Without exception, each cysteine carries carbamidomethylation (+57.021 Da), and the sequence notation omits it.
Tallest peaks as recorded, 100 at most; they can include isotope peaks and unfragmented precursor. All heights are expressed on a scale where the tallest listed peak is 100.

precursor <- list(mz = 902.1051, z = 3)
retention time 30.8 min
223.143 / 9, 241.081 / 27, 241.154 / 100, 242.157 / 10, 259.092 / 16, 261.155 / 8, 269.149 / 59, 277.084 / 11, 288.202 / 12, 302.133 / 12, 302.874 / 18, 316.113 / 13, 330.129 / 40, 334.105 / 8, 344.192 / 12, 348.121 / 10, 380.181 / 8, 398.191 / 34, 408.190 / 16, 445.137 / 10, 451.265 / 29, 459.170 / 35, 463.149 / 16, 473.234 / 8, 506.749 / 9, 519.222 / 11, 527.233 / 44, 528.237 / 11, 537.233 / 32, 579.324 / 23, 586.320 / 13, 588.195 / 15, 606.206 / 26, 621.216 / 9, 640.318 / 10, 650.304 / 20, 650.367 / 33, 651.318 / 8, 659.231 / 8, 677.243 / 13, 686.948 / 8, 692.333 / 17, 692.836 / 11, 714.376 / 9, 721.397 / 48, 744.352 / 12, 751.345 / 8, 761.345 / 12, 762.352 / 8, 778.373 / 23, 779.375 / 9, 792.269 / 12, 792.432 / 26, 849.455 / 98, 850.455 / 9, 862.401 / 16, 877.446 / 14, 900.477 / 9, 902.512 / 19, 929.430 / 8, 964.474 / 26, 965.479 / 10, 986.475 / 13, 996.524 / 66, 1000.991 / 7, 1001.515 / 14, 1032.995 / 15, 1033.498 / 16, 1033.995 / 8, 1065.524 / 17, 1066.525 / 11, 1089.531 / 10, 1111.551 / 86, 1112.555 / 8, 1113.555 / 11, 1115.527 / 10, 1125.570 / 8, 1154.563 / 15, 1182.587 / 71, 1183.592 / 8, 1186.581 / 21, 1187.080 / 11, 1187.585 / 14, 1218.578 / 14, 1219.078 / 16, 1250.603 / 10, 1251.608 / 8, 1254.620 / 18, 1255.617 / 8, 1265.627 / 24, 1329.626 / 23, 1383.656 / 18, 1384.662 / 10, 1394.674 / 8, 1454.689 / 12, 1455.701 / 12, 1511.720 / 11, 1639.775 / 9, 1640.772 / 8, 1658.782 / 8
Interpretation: (+26.02)-ELEEISERLEEAGGATSVQIEM(+15.99)NK
Probability correct: 0.90
Monoisotopic mass: 2703.2909 Da; Precursor mass error: +0.9 ppm; Bond coverage: 17 of 23; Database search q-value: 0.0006; Order not fixed by the main ion series: E1-L2, S6-R8, G14-A15, Q19-I20, N23-K24
Annotated peaks: a2 at 241.15 | b2 at 269.15 | b4 at 527.23 | internal-EEA at 330.13 | b3 at 398.19 | y4 at 537.23 | y8 at 964.47 | y6 at 778.37 | y22-64(2+) at 1186.58 | b11 at 1383.66 | b10 at 1254.62 | y9 at 1065.52 | b11(2+) at 692.33 | y3 at 408.19 | b16-17(2+) at 862.40 | y19(2+) 13C at 1033.50 | y22(2+) 13C at 1219.08 | y19(2+) at 1033.00 | y22-64(2+) 13C2 at 1187.59 | y7 at 877.45 | y22(2+) at 1218.58 | y5-64 at 586.32 | y3-64 at 344.19 | y6-17 at 761.35 | b12 at 1454.69 | b12 13C at 1455.70 | b4 13C at 528.24 | y22-64(2+) 13C at 1187.08 | b11(2+) 13C at 692.84 | b13 at 1511.72 | y4-18 at 519.22 | y9 13C at 1066.53 | b11 13C at 1384.66 | a2 13C at 242.16 | y12 at 1250.60 | y20(2+) at 1089.53 | y8 13C at 965.48 | b5 at 640.32 | y6 13C at 779.38 | b15 at 1639.78 | b8(2+) at 506.75 | y6-64 at 714.38 | y8-64 at 900.48 | b15 13C at 1640.77 | b10 13C at 1255.62 | y2 at 261.16 | y19(2+) 13C2 at 1034.00 | y4-64 at 473.23 | y12 13C at 1251.61 | b3-18 at 380.18 | y6-17 13C at 762.35 | b9 at 1125.57 | y19-64(2+) at 1000.99

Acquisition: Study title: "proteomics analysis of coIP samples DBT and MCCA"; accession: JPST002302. Taxonomy: Mus musculus. The sample: genotype: wild type; treatment: anti-MCCA antibody pull-down. Proteins were digested with trypsin. The instrument was Q Exactive, and the fragmentation method was HCD.